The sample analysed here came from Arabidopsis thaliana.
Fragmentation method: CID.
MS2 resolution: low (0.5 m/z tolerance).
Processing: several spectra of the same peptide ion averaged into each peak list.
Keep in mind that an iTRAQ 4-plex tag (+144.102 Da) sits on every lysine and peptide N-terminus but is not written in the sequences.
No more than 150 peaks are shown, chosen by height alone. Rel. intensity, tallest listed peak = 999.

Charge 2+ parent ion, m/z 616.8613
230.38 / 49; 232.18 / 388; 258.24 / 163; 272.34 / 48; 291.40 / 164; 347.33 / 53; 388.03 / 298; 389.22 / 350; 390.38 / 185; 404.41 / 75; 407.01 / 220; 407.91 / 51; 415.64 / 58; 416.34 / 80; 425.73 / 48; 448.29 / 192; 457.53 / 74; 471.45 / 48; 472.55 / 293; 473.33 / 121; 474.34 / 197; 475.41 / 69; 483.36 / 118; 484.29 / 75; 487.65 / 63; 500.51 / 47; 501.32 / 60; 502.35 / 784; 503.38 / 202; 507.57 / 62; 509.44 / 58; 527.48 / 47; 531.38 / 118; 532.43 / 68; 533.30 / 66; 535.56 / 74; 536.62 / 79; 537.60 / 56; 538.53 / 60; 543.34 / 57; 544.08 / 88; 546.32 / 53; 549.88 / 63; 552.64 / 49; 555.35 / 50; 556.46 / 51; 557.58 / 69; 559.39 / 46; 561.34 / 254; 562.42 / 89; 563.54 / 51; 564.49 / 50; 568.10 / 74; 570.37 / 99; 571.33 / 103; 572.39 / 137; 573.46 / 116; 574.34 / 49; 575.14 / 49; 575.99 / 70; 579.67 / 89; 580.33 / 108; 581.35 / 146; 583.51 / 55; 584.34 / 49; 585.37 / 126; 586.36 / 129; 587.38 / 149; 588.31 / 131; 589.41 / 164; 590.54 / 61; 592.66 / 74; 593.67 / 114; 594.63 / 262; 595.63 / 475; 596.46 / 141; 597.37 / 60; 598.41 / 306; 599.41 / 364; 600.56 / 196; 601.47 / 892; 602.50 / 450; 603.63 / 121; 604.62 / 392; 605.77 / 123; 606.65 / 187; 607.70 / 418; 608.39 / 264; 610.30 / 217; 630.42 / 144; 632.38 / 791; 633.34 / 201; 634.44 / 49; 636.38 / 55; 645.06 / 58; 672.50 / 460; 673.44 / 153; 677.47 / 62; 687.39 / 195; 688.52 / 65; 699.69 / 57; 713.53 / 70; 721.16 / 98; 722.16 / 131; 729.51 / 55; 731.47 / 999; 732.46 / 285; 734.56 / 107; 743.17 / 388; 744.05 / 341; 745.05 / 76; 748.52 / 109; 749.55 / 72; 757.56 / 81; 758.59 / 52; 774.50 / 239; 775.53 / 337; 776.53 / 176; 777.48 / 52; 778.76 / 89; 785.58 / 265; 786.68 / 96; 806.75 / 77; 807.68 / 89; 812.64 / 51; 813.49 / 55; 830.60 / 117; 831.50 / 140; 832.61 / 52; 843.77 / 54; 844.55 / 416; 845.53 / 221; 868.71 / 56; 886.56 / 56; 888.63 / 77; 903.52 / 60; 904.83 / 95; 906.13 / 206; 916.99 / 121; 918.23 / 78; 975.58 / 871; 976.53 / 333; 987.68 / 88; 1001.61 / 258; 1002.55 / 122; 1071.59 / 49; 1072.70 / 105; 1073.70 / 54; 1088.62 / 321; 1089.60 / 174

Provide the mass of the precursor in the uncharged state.
1231.708 Da, obtained as 2 × (m/z − 1.00728).

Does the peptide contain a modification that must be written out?
No, none.

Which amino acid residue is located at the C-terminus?
It is arginine (R).

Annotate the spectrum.
232.18 y2 | 258.24 b1 | 347.33 y3 | 389.22 b2 | 448.29 y4 | 474.34 a3 | 502.35 b3 | 503.38 b3 iso1 | 543.34 y5-H2O | 561.34 y5 | 562.42 y5 iso1 | 583.51 b4-H2O | 601.47 b4 | 602.50 b4 iso1 | 607.70 prec-H2O^2+ | 632.38 y6 | 633.34 y6 iso1 | 672.50 b5 | 673.44 b5 iso1 | 713.53 y7-H2O | 731.47 y7 | 732.46 y7 iso1 | 785.58 b6 | 786.68 b6 iso1 | 844.55 y8 | 845.53 y8 iso1 | 886.56 b7 | 975.58 y9 | 976.53 y9 iso1 | 1001.61 b8 | 1002.55 b8 iso1

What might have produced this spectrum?
IMIVAITDGR
P(correct): 99%

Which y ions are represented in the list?
y2, y3, y4, y5, y6, y7, y8 and y9.

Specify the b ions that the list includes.
b1, b2, b3, b4, b5, b6, b7 and b8.